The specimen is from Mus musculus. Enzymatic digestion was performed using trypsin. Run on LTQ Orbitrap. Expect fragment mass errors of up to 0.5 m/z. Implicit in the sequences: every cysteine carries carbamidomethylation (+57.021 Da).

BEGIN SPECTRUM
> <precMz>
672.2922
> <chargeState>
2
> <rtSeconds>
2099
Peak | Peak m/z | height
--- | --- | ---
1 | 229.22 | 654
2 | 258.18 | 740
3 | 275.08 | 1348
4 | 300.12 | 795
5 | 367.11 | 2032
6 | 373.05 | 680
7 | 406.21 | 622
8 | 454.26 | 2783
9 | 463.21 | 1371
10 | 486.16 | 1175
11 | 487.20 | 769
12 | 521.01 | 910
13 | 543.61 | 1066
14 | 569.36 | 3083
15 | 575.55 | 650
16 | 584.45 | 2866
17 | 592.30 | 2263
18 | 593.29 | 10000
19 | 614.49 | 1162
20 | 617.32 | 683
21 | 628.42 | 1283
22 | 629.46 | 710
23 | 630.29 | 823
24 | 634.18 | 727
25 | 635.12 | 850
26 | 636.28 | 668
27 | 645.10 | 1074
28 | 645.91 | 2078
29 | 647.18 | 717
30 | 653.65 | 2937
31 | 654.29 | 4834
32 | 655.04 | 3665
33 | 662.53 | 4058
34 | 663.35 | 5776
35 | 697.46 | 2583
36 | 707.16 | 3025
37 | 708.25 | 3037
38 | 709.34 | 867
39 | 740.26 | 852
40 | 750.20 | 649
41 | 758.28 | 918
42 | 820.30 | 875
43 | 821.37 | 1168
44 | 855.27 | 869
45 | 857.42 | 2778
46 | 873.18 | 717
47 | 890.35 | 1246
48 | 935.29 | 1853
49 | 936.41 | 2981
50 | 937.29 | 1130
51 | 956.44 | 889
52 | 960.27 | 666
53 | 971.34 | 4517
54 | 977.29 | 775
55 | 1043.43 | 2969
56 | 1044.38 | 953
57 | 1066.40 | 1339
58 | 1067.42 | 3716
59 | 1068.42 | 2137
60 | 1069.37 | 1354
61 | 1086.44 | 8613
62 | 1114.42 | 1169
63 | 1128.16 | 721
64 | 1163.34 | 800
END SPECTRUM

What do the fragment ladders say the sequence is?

The precursor's neutral mass is 1342.570 Da, given m/z 672.2922 and charge 2+.

From a start of water plus a proton (19.018), the y ions read from the C-terminal end:
y(n) 367.11: +348.09 = a stretch of undetermined residues
y(n) 454.26: +87.15 = S
y(n) 569.36: +115.10 = D
y(n) 697.46: +128.10 = K/Q
y(n) 857.42: +159.96 = C(+57.02)
y(n) 971.34: +113.92 = N
y(n) 1086.44: +115.10 = D
Remainder from the last y ion to MH+: 257.14 = possibly A + W, or C(+57.02) + P, or E + K/Q, or R + T

Stepping through the b ions from the N-terminus, beginning from a proton (1.007):
b(n) 258.18: +257.17 = possibly A + W, or C(+57.02) + P, or E + K/Q, or R + T
b(n) 373.05: +114.87 = D
b(n) 647.18: +274.13 = possibly C(+57.02) + N, or H + H
b(n) 890.35: +243.17 = possibly D + K/Q, or E + N, or G + W, or R + S
b(n) 977.29: +86.94 = S
b(n) 1163.34: +186.05 = W
Step from the last b ion to MH+ less water: 162.23 = a stretch of undetermined residues

These singly charged ions give only part of the sequence: [257.17]DNC(K/Q)DSW[162.23].

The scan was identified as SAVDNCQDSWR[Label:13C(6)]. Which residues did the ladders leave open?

SAV weighs 257.138, for the gap of 257.17.
R[Label:13C(6)] weighs 162.121, for the gap of 162.23.
Calculated mass 1342.567 Da; observed 1342.570 Da.

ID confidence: 0.99
Fragment ions: 258.18 (b3); 367.11 (y2); 373.05 (b4); 454.26 (y3); 486.16 (y7++); 569.36 (y4); 593.29 (y9++); 630.29 (b6-NH3); 647.18 (b6); 663.35 (prec-H2O++); 697.46 (y5); 758.28 (b7-NH3); 857.42 (y6); 873.18 (b8-NH3); 890.35 (b8); 960.27 (b9-NH3); 971.34 (y7); 977.29 (b9); 1086.44 (y8); 1163.34 (b10)